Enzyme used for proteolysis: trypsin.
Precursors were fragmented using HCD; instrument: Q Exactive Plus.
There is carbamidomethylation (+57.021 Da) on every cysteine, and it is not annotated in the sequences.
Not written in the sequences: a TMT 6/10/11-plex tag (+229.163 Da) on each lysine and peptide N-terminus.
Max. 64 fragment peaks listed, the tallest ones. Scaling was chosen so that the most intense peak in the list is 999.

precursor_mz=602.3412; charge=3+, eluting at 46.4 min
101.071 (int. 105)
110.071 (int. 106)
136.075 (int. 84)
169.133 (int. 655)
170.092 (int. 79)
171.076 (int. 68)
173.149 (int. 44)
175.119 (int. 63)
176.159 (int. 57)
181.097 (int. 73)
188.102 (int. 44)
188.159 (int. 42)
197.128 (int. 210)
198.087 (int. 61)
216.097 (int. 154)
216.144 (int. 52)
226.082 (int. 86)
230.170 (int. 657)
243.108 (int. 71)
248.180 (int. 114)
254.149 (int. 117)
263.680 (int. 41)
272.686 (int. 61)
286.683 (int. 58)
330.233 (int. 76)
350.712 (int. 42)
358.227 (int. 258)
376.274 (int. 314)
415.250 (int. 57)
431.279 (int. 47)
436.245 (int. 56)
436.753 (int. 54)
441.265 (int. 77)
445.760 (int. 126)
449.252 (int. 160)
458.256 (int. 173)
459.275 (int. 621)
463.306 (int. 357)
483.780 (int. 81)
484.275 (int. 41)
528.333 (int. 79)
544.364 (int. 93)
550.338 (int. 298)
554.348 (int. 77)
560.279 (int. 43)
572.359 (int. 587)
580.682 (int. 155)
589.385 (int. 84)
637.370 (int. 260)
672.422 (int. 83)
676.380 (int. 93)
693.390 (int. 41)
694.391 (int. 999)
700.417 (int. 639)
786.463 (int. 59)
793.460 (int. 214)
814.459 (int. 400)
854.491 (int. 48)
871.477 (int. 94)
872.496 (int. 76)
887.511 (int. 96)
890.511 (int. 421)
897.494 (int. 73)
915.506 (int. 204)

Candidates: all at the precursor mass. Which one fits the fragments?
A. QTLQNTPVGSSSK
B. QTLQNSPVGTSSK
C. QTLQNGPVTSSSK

A, i.e. QTLQNTPVGSSSK.

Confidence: confident
Interpreted peaks:
| m/z | ion |
|---|---|
| 376.274 | y1 |
| 463.306 | y2 |
| 550.338 | y3 |
| 637.370 | y4 |
| 694.391 | y5 |
| 793.460 | y6 |
| 890.511 | y7 |
| 445.760 | y7++ |
| 358.227 | b1 |
| 459.275 | b2 |
| 572.359 | b3 |
| 700.417 | b4 |
| 814.459 | b5 |
| 915.506 | b6 |
| 676.380 | y5-H2O |
| 872.496 | y7-H2O |
| 436.753 | y7-H2O++ |
| 441.265 | b2-H2O |
| 554.348 | b3-H2O |
| 897.494 | b6-H2O |
| 330.233 | a1 |
| 431.279 | a2 |
| 544.364 | a3 |
| 672.422 | a4 |
| 786.463 | a5 |
| 887.511 | a6 |
| 169.133 | int PV-CO |
| 188.102 | int NT-CO |
| 197.128 | int PV |
| 198.087 | int NT-H2O |
| 216.097 | int NT |
| 243.108 | int QN |
| 254.149 | int PVG |
| 101.071 | immonium Q |
| 230.170 | whole tag |